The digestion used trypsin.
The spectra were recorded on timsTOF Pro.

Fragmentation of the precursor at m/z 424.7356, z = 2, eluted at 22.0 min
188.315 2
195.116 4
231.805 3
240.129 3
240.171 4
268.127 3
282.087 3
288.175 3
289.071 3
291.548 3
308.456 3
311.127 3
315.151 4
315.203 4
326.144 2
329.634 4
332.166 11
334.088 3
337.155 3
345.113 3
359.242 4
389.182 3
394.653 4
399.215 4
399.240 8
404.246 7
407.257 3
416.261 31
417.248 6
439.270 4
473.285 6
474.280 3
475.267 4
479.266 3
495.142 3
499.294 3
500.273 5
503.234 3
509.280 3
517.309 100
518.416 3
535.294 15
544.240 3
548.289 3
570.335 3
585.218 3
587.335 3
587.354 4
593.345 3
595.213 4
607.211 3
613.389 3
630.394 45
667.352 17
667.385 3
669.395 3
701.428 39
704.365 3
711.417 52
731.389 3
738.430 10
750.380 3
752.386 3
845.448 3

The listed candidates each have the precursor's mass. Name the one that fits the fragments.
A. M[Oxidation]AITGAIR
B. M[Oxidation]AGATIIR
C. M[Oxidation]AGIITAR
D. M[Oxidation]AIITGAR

Candidate A.

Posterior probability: 0.99
Peaks accounted for: 517.309 (y5), 630.394 (y6), 701.428 (y7), 416.261 (y4), 332.166 (b3), 399.240 (y4-NH3), 359.242 (y3), 499.294 (y5-H2O)